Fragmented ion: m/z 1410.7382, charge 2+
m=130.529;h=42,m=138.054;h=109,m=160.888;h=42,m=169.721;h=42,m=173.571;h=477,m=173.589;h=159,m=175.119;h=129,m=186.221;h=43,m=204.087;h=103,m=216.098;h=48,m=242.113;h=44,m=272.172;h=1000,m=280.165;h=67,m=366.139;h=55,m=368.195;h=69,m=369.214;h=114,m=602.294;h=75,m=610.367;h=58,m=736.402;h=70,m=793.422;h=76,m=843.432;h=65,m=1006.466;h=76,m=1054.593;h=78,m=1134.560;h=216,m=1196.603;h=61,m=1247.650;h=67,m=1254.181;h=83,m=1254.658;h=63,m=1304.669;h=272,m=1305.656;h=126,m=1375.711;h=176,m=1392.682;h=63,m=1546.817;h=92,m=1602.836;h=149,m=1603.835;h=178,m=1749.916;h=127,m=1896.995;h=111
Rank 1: AGSVPSLAAGLFFGGLAGLGAYQLSQDPR
Chance of being right: 90%
Modifications: none; Molecular formula: C128H198N34O38; Calculated mass: 2819.4606 Da; Share of listed intensity explained: 61%; Backbone bonds with an ion: 12 of 28; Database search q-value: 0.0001; Measured neutral mass: 2819.462 Da
Ions assigned:
175.119 y1
216.098 b3
272.172 y2
369.214 int(PSLA)
602.294 y5
736.402 b9-18
793.422 b10-18
843.432 y7
1134.560 y10
1196.603 y24-17(2+)
1247.650 y11
1304.669 y12
1375.711 y13
1602.836 y16
1603.835 y16 isotope
1749.916 y17
1896.995 y18

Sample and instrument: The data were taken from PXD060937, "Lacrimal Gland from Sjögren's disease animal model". Sample organism: Mus musculus. Sample conditions: material: lacrimal gland; strain: BALB/c; health: healthy control; time: 38 weeks of age; extract: urea lysate, S-Trap tryptic digest. Enzyme used for proteolysis: trypsin. Fragmentation was carried out by HCD, with Orbitrap Fusion ETD as the instrument.